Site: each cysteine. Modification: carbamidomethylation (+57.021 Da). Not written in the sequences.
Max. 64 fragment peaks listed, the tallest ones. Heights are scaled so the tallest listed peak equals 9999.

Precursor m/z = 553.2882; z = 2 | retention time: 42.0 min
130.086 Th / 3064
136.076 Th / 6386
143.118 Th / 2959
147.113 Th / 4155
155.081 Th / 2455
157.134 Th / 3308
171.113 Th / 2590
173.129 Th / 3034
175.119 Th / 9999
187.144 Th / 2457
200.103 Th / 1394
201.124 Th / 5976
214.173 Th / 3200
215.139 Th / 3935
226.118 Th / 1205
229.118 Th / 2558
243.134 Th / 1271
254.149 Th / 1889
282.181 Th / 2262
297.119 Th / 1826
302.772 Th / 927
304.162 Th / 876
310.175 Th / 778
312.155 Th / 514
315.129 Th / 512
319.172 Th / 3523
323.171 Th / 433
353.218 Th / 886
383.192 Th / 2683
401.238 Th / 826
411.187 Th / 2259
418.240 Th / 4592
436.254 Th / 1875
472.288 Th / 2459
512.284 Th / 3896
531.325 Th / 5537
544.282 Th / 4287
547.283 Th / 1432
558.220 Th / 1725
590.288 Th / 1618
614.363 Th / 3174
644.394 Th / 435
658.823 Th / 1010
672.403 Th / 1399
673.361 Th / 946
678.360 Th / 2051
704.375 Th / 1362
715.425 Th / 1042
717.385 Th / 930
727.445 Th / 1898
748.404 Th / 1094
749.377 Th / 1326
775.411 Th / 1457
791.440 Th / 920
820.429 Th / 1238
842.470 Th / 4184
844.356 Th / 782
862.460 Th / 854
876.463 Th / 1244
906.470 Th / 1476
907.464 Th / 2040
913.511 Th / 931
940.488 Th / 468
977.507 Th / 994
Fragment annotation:
175.119  y1
531.325  y5
418.240  y4
544.282  precursor-H2O++
842.470  y8-CH4SO
319.172  y3
614.363  y6-CH4SO
411.187  b4-NH3
678.360  y6
727.445  y7-CH4SO
297.119  b3-H2O
558.220  b5-NH3
906.470  y8
200.103  b2
977.507  y9
913.511  y9-CH4SO
791.440  y7
315.129  b3
Sequences that fit:
1. QADLM(ox)IVSGR (99%)
Mods: oxidation on M5
Molecular formula: C45H80N14O16S
Calculated mass: 1104.5597 Da
Mass error: +1.9 ppm
Matched intensity: 36%
Cleavages seen: 8 of 9

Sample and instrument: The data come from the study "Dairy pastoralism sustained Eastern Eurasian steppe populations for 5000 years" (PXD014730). Ancient dental calculus from individuals at archaeological sites in the Eastern Eurasian steppe was analysed by shotgun proteomics to detect dietary milk proteins. The aim was to date the onset of ruminant and horse dairying across about 5000 years. Conditions of this sample: organism: Homo sapiens (ancient); material: dental calculus; extract: demineralized, SP3 protein extraction. Peptides were produced with trypsin as the protease. Instrument for these spectra: Q Exactive.